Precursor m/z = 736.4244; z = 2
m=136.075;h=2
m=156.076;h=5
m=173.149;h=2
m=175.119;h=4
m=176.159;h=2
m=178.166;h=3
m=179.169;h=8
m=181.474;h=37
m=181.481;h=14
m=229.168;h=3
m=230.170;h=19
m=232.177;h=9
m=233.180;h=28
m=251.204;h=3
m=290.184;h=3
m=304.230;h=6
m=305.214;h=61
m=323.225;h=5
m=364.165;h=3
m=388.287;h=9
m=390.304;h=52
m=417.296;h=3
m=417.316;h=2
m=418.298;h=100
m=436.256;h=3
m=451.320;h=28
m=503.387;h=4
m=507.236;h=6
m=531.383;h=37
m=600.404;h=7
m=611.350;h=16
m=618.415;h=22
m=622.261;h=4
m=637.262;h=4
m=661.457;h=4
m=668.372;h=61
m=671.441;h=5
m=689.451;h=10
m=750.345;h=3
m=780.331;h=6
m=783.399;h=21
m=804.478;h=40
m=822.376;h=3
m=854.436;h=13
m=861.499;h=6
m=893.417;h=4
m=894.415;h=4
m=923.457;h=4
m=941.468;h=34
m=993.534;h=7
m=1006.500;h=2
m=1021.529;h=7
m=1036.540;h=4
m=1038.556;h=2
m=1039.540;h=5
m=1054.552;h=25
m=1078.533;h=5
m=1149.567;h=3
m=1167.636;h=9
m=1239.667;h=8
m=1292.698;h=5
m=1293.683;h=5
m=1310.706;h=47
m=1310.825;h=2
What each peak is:
418.298,b1
305.214,whole tag
668.372,y3
390.304,a1
804.478,b5
531.383,b2
941.468,y6
451.320,y1
1054.552,y7
618.415,b3
783.399,y4
611.350,y2
854.436,y5
689.451,b4
993.534,a7
1021.529,b7
600.404,b3-H2O
861.499,b6
671.441,b4-H2O
503.387,a2
1036.540,y7-H2O
661.457,a4
923.457,y6-H2O
Top candidate: (+304.21)-IISAN(+0.98)GC(+57.02)K(+304.21)
Est. probability: 0.99
Formula: C51[13C]14H112N12[15N]4O19S
Bonds covered: 7 of 7
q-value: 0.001
Residues the ladder does not order: none

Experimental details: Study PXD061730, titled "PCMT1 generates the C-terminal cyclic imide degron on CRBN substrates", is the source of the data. Organisms in this study: Homo sapiens and Mus musculus. Recorded for this sample: run type: fraction series; material: hippocampus; tmt channels: wild type and Crbn knockout mice (4 each); fraction: 4. Peptides were generated by digestion with trypsin. How were the spectra acquired? On Orbitrap Eclipse, using HCD.